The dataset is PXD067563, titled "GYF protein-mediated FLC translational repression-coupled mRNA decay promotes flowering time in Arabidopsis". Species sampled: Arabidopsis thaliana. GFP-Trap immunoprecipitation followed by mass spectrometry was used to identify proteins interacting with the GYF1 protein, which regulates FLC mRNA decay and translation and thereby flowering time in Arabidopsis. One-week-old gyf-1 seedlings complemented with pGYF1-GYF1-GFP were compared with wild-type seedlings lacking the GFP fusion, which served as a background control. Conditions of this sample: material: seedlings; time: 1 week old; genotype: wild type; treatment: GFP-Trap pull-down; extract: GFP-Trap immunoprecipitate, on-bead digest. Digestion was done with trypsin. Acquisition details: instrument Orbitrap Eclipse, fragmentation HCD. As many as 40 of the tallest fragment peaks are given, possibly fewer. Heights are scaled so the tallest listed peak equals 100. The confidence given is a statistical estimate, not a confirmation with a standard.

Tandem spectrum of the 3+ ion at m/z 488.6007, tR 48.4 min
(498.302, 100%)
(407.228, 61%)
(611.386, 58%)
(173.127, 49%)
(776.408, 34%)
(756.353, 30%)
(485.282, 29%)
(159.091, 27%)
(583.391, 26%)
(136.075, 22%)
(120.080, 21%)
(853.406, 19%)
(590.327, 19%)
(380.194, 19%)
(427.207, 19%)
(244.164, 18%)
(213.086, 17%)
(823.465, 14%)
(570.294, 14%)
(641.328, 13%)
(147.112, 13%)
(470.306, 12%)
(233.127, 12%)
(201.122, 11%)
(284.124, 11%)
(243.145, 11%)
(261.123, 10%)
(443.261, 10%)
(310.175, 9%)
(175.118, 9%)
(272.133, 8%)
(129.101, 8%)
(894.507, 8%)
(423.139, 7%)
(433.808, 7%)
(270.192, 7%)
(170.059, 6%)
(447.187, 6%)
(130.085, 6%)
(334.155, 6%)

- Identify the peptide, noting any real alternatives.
  IRVELPDAYPYK (99%)

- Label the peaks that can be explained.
  129.101: y1-H2O
130.085: y1-NH3
136.075: immonium Y
147.112: y1
213.086: int. PD
233.127: int. YP-CO
261.123: int. YP
270.192: b2
284.124: int. PDA
310.175: y2
407.228: y3
427.207: y7++
447.187: int. PDAY
470.306: a4
498.302: b4
570.294: y4
583.391: a5
611.386: b5
641.328: y5
756.353: y6
823.465: b7
853.406: y7
894.507: b8

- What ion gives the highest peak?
  You are looking at b4 at m/z 498.302, which corresponds to the first 4 residues (IRVE), charge 1+.